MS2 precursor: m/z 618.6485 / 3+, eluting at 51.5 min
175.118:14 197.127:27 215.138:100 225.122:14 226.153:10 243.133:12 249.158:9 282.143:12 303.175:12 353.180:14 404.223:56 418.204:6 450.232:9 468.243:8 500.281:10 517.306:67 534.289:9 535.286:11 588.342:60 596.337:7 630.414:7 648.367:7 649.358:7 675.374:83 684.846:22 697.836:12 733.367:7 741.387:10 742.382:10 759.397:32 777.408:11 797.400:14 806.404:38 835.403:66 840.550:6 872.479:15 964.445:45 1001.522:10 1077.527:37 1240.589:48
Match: EIGSVKYLEC(+57.02)SALTQR [99%]
Modifications: carbamidomethylation on C10
Theoretical neutral mass: 1852.9353 Da
Share of listed intensity explained: 85%
Bonds covered: 12 of 15
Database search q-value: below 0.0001
Protein match: Ras-related C3 botulinum toxin substrate 3 (Rac3, P60764)
Protein positions: 148-163
Observed mass: 1852.924 Da
Stretches of unproven order: E1-I2, G3-V5
Marked peaks:
175.118 14 y1
197.127 27 ?
215.138 100 a2
225.122 14 b2-H2O
226.153 10 ?
243.133 12 b2
249.158 9 ?
282.143 12 b3-H2O
303.175 12 y2
353.180 14 ?
404.223 56 y3
418.204 6 y7^2
450.232 9 ?
468.243 8 b5-H2O
500.281 10 y4-NH3
517.306 67 y4
534.289 9 int KYLE
535.286 11 ?
588.342 60 y5
596.337 7 b6-H2O
630.414 7 ?
648.367 7 ?
649.358 7 ?
675.374 83 y6
684.846 22 y11^2
697.836 12 ?
733.367 7 ?
741.387 10 ?
742.382 10 ?
759.397 32 b7-H2O
777.408 11 b7
797.400 14 y14-H2O^2
806.404 38 y14^2
835.403 66 y7
840.550 6 ?
872.479 15 b8-H2O
964.445 45 y8
1001.522 10 b9-H2O
1077.527 37 y9
1240.589 48 y10

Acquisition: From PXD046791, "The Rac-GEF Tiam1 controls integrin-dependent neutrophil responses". organism=Mus musculus. Sample details: material: neutrophils; treatment: fMLP; bait GST-Rac1-G15A; extract: GST-Rac1-G15A pull-down, high-pH reversed-phase fractions. Digestion: trypsin. Spectra were acquired by HCD fragmentation; the instrument was Orbitrap Fusion Lumos.